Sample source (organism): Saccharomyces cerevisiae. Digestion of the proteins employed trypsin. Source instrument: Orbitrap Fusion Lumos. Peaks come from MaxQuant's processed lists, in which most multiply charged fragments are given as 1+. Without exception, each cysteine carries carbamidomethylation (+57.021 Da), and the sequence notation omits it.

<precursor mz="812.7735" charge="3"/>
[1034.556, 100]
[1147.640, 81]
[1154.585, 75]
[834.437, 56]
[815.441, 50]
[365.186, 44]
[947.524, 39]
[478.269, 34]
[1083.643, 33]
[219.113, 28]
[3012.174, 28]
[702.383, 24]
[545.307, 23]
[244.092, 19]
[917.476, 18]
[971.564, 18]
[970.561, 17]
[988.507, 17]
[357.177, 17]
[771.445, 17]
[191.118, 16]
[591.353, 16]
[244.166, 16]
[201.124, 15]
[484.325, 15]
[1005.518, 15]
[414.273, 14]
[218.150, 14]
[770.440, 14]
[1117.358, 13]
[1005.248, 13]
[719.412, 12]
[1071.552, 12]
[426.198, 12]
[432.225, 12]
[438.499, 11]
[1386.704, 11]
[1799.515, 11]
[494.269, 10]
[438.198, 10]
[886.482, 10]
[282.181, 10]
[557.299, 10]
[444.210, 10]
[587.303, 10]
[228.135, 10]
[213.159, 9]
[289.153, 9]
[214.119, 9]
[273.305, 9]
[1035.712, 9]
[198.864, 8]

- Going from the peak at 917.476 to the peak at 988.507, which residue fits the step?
  Subtraction gives 71.031, which matches the residue mass of alanine (A) (71.037).

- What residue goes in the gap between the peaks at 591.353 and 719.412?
  Gap 128.059: glutamine (Q), residue mass 128.059.

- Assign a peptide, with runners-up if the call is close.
  FAINVATEAATTVLSIDQIIM[+15.9949]AK
Chance of being right: 0.99

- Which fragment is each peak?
  191.118 = a2, 201.124 = y2-NH3, 213.159 = internal VL, 214.119 = internal NV, 218.150 = y2, 219.113 = b2, 228.135 = internal IN, 244.092 = internal DQ, 357.177 = internal IDQ, 365.186 = y3, 414.273 = y4-CH4SO, 444.210 = internal SIDQ, 478.269 = y4, 545.307 = b5, 591.353 = y5, 702.383 = y6-NH3, 719.412 = y6, 770.440 = y7-CH4SO, 834.437 = y7, 917.476 = b9, 947.524 = y8, 970.561 = y9-CH4SO, 971.564 = y9-CH4SO isotope, 988.507 = b10, 1034.556 = y9, 1071.552 = b11-H2O, 1083.643 = y10-CH4SO, 1147.640 = y10

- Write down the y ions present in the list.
  y2, y3, y4, y5, y6, y7, y8, y9 and y10.

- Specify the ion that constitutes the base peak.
  mz=1034.556; ion=y9; description=the last 9 residues (SIDQIIMAK), charge 1+